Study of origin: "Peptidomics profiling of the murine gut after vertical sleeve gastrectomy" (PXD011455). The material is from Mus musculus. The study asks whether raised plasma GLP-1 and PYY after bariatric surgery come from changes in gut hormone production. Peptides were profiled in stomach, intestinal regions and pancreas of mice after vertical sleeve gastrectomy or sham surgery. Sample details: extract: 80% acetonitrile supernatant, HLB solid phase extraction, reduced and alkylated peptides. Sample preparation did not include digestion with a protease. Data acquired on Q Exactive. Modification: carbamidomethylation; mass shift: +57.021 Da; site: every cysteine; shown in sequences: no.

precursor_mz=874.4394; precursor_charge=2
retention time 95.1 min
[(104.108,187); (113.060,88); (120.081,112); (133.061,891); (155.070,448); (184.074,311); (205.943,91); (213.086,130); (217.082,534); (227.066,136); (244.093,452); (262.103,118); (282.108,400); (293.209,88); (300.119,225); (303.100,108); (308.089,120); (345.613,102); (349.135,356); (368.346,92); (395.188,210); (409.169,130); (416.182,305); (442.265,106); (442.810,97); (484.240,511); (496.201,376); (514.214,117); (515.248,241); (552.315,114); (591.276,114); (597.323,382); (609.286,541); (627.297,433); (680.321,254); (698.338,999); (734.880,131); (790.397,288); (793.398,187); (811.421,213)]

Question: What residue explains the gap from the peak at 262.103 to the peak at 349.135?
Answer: Gap 87.032: serine (S), residue mass 87.032.

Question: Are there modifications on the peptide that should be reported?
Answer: Yes, record acetylation on the N-terminus.

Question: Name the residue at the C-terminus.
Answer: N, asparagine.

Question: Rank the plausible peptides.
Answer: {"(ac)-ATPDSLALFTGLGLSEN": "99%"}

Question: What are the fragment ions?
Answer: {"133.061": "y1", "262.103": "y2", "349.135": "y3", "790.397": "y8", "514.214": "b5", "627.297": "b6", "698.338": "b7", "811.421": "b8", "244.093": "y2-18", "409.169": "b4-18", "496.201": "b5-18", "609.286": "b6-18", "680.321": "b7-18", "213.086": "int. PD", "217.082": "int. SE", "282.108": "int. PDS-18", "300.119": "int. PDS", "484.240": "int. PDSLA", "597.323": "int. PDSLAL", "120.081": "immonium F"}

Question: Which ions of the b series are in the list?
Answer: b5, b6, b7 and b8.

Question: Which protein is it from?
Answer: Glutamine--tRNA ligase (Qars1, Q8BML9), residues 2 to 18.